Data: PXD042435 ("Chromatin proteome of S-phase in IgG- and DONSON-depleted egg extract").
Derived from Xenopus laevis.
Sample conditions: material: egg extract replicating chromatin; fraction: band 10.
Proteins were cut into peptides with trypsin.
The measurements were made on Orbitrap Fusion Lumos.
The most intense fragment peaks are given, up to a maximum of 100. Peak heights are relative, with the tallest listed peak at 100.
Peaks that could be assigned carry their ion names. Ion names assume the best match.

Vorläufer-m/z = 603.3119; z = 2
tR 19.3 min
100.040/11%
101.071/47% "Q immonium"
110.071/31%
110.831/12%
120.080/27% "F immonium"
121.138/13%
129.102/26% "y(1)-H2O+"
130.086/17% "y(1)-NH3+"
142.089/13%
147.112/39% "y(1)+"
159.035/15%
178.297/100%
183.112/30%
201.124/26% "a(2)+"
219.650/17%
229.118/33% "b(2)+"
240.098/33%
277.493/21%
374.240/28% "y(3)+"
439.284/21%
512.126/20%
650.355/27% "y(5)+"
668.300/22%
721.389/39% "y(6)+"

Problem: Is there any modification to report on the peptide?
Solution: Modifications to report: none.

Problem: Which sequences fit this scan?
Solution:
* LDQQAFENIK | 0.99

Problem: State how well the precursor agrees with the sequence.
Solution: The theoretical value, m/z 603.3117, yields a relative error of +0.4 ppm.

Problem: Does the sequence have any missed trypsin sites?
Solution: No missed cleavages.

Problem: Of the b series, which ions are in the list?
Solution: b2.